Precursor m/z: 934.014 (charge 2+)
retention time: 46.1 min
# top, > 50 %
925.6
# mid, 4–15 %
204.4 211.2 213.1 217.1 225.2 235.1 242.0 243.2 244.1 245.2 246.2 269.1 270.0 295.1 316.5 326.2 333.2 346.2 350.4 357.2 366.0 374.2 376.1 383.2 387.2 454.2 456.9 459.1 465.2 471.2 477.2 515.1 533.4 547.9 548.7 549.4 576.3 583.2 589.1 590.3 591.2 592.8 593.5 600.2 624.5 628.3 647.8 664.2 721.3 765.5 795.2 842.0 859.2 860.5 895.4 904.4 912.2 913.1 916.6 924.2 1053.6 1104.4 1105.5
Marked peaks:
mz,ion
383.2,y3
664.2,y6
1053.6,y9
270.0,b2
357.2,b3
471.2,b4
600.2,b5
295.1,y2-NH3
366.0,y3-NH3
576.3,y5-NH3
454.2,b4-NH3
583.2,b5-NH3
242.0,a2
Top candidate: RISNETLEIFAPLAHR
How sure: 0.99
Mods: none; Molecular formula: C83H135N25O24; Bond coverage: 7 of 15; Taxon: Bacillus subtilis

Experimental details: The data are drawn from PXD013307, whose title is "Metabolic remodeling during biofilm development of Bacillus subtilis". The sample analysed here came from Bacillus subtilis subsp. subtilis NCIB 3610 = ATCC 6051 = DSM 10. Conditions of this sample: strain: NCIB 3610; material: pellicle biofilm cells; time: 28 h. The protease used was trypsin. Fragmentation technique: HCD. Fragment masses are of low resolution, good to about 0.5 m/z.